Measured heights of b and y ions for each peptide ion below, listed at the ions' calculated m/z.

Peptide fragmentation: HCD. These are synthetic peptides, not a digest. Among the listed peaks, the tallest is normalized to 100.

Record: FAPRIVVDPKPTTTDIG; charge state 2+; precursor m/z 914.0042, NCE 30
	219.113=1 "b2"
	472.267=2 "b4"
	585.351=1 "b5"
	610.861=1 "b11(2+)"
	661.385=1 "b12(2+)"
	684.419=2 "b6"
	704.346=16 "y7"
	783.488=6 "b7"
	804.951=2 "y15(2+)"
	819.946=10 "b15(2+)"
	876.488=4 "b16(2+)"
	898.515=100 "b8"
	929.494=39 "y9"
	995.567=1 "b9"
	1123.662=14 "b10"

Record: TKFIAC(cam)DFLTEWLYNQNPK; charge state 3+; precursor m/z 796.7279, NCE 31
	147.113=3 "y1"
	230.150=12 "b2"
	244.166=19 "y2"
	358.208=17 "y3"
	377.218=6 "b3"
	382.190=3 "y6(2+)"
	438.732=2 "y7(2+)"
	486.267=10 "y4"
	490.302=6 "b4"
	492.236=3 "b8(2+)"
	531.772=1 "y8(2+)"
	561.340=6 "b5"
	599.302=1 "b10(2+)"
	600.310=32 "y5"
	721.370=4 "b6"
	756.863=1 "b12(2+)"
	763.373=100 "y6"
	813.405=1 "b13(2+)"
	836.397=8 "b7"
	876.457=42 "y7"
	983.466=14 "b8"
	1062.537=26 "y8"
	1096.550=10 "b9"
	1191.579=9 "y9"
	1197.597=5 "b10"
	1292.627=7 "y10"
	1326.640=12 "b11"

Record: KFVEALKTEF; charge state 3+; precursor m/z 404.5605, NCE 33
	166.086=100 "y1"
	276.171=8 "b2"
	375.239=37 "b3"
	459.276=5 "b8(2+)"
	504.282=18 "b4"
	524.271=28 "y4"
	575.319=20 "b5"
	637.356=9 "y5"
	688.403=11 "b6"

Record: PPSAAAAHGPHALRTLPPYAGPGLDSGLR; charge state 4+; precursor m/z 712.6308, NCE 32
	175.119=19 "y1"
	195.113=9 "b2"
	282.145=5 "b3"
	288.203=2 "y2"
	332.167=4 "b11(3+)"
	345.224=4 "y3"
	352.180=7 "b8(2+)"
	353.182=5 "b4"
	380.690=8 "b9(2+)"
	407.725=100 "y8(2+)"
	424.219=6 "b5"
	429.217=9 "b10(2+)"
	432.257=61 "y4"
	436.235=36 "y9(2+)"
	471.754=4 "y10(2+)"
	479.257=4 "b15(3+)"
	495.256=5 "b6"
	497.746=9 "b11(2+)"
	516.951=55 "b16(3+)"
	533.265=7 "b12(2+)"
	547.283=44 "y5"
	549.302=86 "b17(3+)"
	566.293=15 "b7"
	581.653=28 "b18(3+)"
	601.812=4 "y12(2+)"
	636.008=38 "b19(3+)"
	650.338=47 "y13(2+)"
	659.687=30 "b20(3+)"
	660.367=38 "y6"
	678.694=23 "b21(3+)"
	703.352=20 "b8"
	717.389=59 "y7"
	718.381=25 "b15(2+)"
	730.052=3 "b23(3+)"
	757.404=4 "y15(2+)"
	760.374=8 "b9"
	761.410=17 "y22(3+)"
	774.923=42 "b16(2+)"
	814.442=50 "y8"
	823.450=8 "b17(2+)"
	832.447=6 "y25(3+)"
	835.455=3 "y16(2+)"
	856.126=6 "y26(3+)"
	857.426=4 "b10"
	871.463=52 "y9"
	885.137=21 "y27(3+)"
	917.488=41 "y28(3+)"
	927.515=10 "y18(2+)"
	942.500=38 "y10"
	953.508=19 "b19(2+)"
	989.026=18 "b20(2+)"
	1017.537=26 "b21(2+)"
	1044.571=9 "y20(2+)"
	1073.082=14 "y21(2+)"
	1105.564=9 "y11"
	1141.611=6 "y22(2+)"
	1202.616=14 "y12"
	1299.669=9 "y13"

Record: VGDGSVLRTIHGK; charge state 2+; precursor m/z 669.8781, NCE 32
	147.113=75 "y1"
	204.134=100 "y2"
	341.193=77 "y3"
	534.320=100 "y10(2+)"
	555.325=22 "y5"
	568.315=32 "b11(2+)"
	591.833=21 "y11(2+)"
	620.344=53 "y12(2+)"
	711.426=21 "y6"
	824.510=40 "y7"
	885.479=23 "b9"
	998.563=84 "b10"
	1135.622=70 "b11"
	1182.659=20 "y11"
	1239.680=21 "y12"

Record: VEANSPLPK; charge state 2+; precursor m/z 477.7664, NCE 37
	147.113=10 "y1"
	227.655=1 "y4(2+)"
	229.118=35 "b2"
	244.166=100 "y2"
	300.155=2 "b3"
	357.250=4 "y3"
	414.198=1 "b4"
	454.302=26 "y4"
	501.230=1 "b5"
	541.334=13 "y5"
	598.283=1 "b6"
	655.377=8 "y6"
	726.414=37 "y7"
	855.457=15 "y8"

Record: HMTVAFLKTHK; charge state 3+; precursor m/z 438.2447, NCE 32
	147.113=45 "y1"
	235.115=2 "b4(2+)"
	257.161=3 "y4(2+)"
	269.107=99 "b2"
	270.634=3 "b5(2+)"
	284.172=42 "y2"
	313.703=8 "y5(2+)"
	370.154=45 "b3"
	385.219=61 "y3"
	387.237=9 "y6(2+)"
	422.756=8 "y7(2+)"
	469.223=46 "b4"
	472.290=6 "y8(2+)"
	513.314=51 "y4"
	515.281=4 "b9(2+)"
	522.814=9 "y9(2+)"
	540.260=100 "b5"
	583.811=9 "b10(2+)"
	626.398=43 "y5"
	687.328=36 "b6"
	773.467=22 "y6"
	800.412=6 "b7"
	844.504=23 "y7"
	928.507=2 "b8"
	943.572=3 "y8"
	1029.555=2 "b9"

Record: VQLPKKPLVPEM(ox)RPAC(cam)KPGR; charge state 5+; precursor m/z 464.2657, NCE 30
	165.100=6 "y3(2+)"
	175.119=6 "y1"
	228.134=35 "b2"
	329.193=29 "y3"
	341.218=6 "b3"
	363.520=5 "y9(3+)"
	438.885=62 "y11(3+)"
	471.259=3 "y8(2+)"
	471.908=3 "y12(3+)"
	541.953=8 "y14(3+)"
	544.776=12 "y9(2+)"
	584.652=4 "y15(3+)"
	609.298=12 "y10(2+)"
	657.824=100 "y11(2+)"
	659.701=9 "y17(3+)"
	707.358=8 "y12(2+)"
	763.900=3 "y13(2+)"
	812.427=14 "y14(2+)"

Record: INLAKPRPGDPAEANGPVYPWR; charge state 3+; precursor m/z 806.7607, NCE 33
	175.119=31 "y1"
	228.134=100 "b2"
	341.218=36 "b3"
	458.251=47 "y3"
	531.806=23 "b10(2+)"
	621.314=36 "y4"
	801.423=18 "b16(2+)"
	817.436=31 "y6"
	874.457=35 "y7"
	891.440=15 "y16(2+)"
	939.966=87 "y17(2+)"
	988.500=30 "y8"
	1004.013=31 "y18(2+)"
	1029.542=19 "b20(2+)"
	1039.532=70 "y19(2+)"
	1059.537=24 "y9"
	1062.605=21 "b10"
	1096.074=32 "y20(2+)"
	1188.580=19 "y10"
	1356.670=49 "y12"

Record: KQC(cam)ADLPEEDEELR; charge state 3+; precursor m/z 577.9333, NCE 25
	175.119=3 "y1"
	257.161=1 "b2"
	288.203=5 "y2"
	302.131=4 "b5(2+)"
	331.161=1 "y5(2+)"
	358.673=3 "b6(2+)"
	395.682=2 "y6(2+)"
	407.200=5 "b7(2+)"
	417.191=1 "b3"
	417.246=4 "y3"
	471.721=3 "b8(2+)"
	488.229=2 "b4"
	508.730=100 "y8(2+)"
	536.242=2 "b9(2+)"
	546.288=8 "y4"
	565.272=4 "y9(2+)"
	593.756=1 "b10(2+)"
	603.255=28 "b5"
	658.277=1 "b11(2+)"
	661.315=19 "y5"
	716.340=73 "b6"
	790.358=25 "y6"
	919.400=15 "y7"
	942.435=7 "b8"
	1016.453=16 "y8"

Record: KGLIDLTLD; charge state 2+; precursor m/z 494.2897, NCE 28
	134.045=44 "y1"
	247.129=48 "y2"
	299.208=2 "b3"
	320.705=1 "b6(2+)"
	348.177=5 "y3"
	371.229=8 "b7(2+)"
	412.292=11 "b4"
	427.771=1 "b8(2+)"
	461.261=1 "y4"
	527.319=8 "b5"
	576.288=1 "y5"
	640.403=19 "b6"
	741.451=100 "b7"
	854.535=38 "b8"

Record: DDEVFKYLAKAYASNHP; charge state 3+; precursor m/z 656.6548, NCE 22
	116.071=50 "y1"
	360.104=31 "b3"
	444.222=17 "y8(2+)"
	459.172=30 "b4"
	479.741=15 "y9(2+)"
	525.242=29 "y5"
	605.311=16 "b10(2+)"
	640.830=35 "b11(2+)"
	681.862=22 "y12(2+)"
	688.305=35 "y6"
	722.361=15 "b12(2+)"
	755.396=49 "y13(2+)"
	759.342=50 "y7"
	804.930=19 "y14(2+)"
	858.417=34 "b15(2+)"
	926.947=100 "b16(2+)"
	926.965=100 "y16(2+)"
	1081.520=15 "b9"

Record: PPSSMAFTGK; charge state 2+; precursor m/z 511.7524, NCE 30
	147.113=37 "y1"
	195.113=11 "b2"
	204.134=27 "y2"
	282.145=3 "b3"
	305.182=21 "y3"
	452.250=10 "y4"
	463.226=100 "y9(2+)"
	523.287=10 "y5"
	571.254=13 "b6"
	654.328=8 "y6"
	718.323=10 "b7"
	741.360=23 "y7"
	819.371=4 "b8"
	828.392=43 "y8"
	925.445=86 "y9"

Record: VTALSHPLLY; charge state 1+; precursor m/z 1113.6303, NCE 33
	201.123=7 "b2"
	272.160=15 "b3"
	295.165=20 "y2"
	385.245=13 "b4"
	472.277=14 "b5"
	505.302=47 "y4"
	609.336=100 "b6"
	642.361=16 "y5"
	706.388=18 "b7"
	729.393=8 "y6"
	819.472=50 "b8"
	842.477=5 "y7"
	913.514=3 "y8"
	932.556=43 "b9"